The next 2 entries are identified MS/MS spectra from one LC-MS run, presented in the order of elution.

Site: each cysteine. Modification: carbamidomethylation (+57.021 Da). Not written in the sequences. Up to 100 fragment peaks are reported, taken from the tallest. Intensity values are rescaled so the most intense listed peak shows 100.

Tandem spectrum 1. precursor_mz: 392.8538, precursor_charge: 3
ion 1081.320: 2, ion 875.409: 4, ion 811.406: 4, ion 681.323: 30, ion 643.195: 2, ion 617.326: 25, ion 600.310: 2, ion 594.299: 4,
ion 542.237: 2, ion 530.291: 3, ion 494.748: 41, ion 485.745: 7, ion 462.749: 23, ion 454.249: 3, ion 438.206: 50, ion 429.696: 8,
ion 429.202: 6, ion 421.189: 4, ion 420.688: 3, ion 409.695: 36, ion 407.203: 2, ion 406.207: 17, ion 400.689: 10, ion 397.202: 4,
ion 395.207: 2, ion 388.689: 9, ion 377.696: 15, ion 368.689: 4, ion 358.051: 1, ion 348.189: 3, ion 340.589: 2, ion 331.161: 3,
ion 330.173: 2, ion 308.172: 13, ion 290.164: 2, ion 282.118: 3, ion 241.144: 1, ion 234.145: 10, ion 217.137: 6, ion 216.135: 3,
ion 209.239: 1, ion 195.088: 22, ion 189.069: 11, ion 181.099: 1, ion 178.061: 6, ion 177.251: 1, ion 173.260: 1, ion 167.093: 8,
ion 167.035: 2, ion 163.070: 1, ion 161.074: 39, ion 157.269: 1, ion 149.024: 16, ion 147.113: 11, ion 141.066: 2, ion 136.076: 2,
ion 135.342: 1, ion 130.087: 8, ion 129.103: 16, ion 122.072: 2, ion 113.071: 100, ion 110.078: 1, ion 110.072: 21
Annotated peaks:
m/z 147.113: y1 +K
m/z 234.145: y2 +S
m/z 348.189: y3 +N
m/z 681.323: y6 +SM(ox)V
m/z 409.695: y7++ +H
m/z 875.409: y8 +G
m/z 438.206: y8++
m/z 494.748: y9++ +I
m/z 189.069: b2 +GM
m/z 129.103: y1-H2O
m/z 130.087: y1-NH3
m/z 216.135: y2-H2O
m/z 331.161: y3-NH3
m/z 530.291: y5-CH4SO
m/z 617.326: y6-CH4SO
m/z 377.696: y7-CH4SO++
m/z 400.689: y7-H2O++
m/z 811.406: y8-CH4SO
m/z 406.207: y8-CH4SO++
m/z 429.202: y8-H2O++
m/z 429.696: y8-NH3++
m/z 462.749: y9-CH4SO++
m/z 485.745: y9-H2O++
m/z 161.074: a2
m/z 167.093: internal-GH-CO
m/z 195.088: internal-GH
m/z 282.118: internal-GHS
m/z 308.172: internal-IGH
m/z 395.207: internal-IGHS
m/z 110.072: imm. H
Proposed peptide: GMIGHSM(ox)VNSK
Match confidence: 0.99
Elemental formula: C47H81N15O16S2
Intensity explained: 70%

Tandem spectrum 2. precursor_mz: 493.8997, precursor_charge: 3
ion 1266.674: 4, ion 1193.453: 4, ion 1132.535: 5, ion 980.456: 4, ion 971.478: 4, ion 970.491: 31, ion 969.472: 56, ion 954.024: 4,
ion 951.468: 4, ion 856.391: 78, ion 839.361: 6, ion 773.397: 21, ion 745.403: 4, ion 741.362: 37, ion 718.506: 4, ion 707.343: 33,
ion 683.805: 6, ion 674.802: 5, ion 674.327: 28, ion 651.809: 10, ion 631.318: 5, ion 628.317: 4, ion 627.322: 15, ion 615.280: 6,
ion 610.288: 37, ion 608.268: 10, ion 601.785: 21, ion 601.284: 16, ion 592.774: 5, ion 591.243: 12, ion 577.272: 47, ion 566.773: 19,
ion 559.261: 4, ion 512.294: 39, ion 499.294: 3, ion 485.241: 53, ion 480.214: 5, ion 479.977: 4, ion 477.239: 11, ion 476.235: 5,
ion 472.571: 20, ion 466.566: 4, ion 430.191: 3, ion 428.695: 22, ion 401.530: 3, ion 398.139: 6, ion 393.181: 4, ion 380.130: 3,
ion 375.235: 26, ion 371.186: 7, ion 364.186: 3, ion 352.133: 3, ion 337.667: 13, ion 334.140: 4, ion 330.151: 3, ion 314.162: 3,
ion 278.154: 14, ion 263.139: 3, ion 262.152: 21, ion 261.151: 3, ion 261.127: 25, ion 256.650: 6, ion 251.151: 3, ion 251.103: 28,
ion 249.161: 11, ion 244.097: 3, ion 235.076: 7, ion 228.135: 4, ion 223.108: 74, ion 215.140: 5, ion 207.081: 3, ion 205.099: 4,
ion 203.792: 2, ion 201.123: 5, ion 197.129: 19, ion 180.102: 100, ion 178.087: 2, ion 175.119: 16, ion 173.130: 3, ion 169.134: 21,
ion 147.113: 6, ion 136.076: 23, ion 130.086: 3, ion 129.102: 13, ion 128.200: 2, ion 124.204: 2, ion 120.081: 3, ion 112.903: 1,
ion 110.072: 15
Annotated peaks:
m/z 175.119: y1 +R
m/z 262.152: y2 +S
m/z 375.235: y3 +L
m/z 512.294: y4 +H
m/z 256.650: y4++
m/z 627.322: y5 +D
m/z 314.162: y5++
m/z 741.362: y6 +N
m/z 371.186: y6++
m/z 856.391: y7 +D
m/z 428.695: y7++
m/z 969.472: y8 +L
m/z 485.241: y8++
m/z 1132.535: y9 +Y
m/z 566.773: y9++
m/z 610.288: y10++ +S
m/z 683.805: y11++ +M(ox)
m/z 261.127: b2 +LM(ox)
m/z 839.361: y7-NH3
m/z 951.468: y8-H2O
m/z 476.235: y8-H2O++
m/z 601.284: y10-H2O++
m/z 651.809: y11-CH4SO++
m/z 674.802: y11-H2O++
m/z 197.129: b2-CH4SO
m/z 330.151: b3-H2O
m/z 472.571: prec-CH4SO+++
m/z 173.130: internal-LS-CO
m/z 201.123: internal-LS
m/z 207.081: internal-M(ox)S-CO
m/z 223.108: internal-SY-CO
m/z 235.076: internal-M(ox)S
m/z 251.103: internal-SY
m/z 251.151: internal-HL
m/z 364.186: internal-SYL
m/z 380.130: internal-M(ox)SY-H2O
m/z 398.139: internal-M(ox)SY
m/z 110.072: imm. H
m/z 136.076: imm. Y
m/z 601.785: y10-H2O++ iso1
Proposed peptide: LM(ox)SYLDNDHLSR
Match confidence: 0.99
Elemental formula: C62H98N18O22S
Intensity explained: 60%

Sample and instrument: The sample is from Homo sapiens. Digestion: trypsin. Tandem mass spectra were obtained by HCD.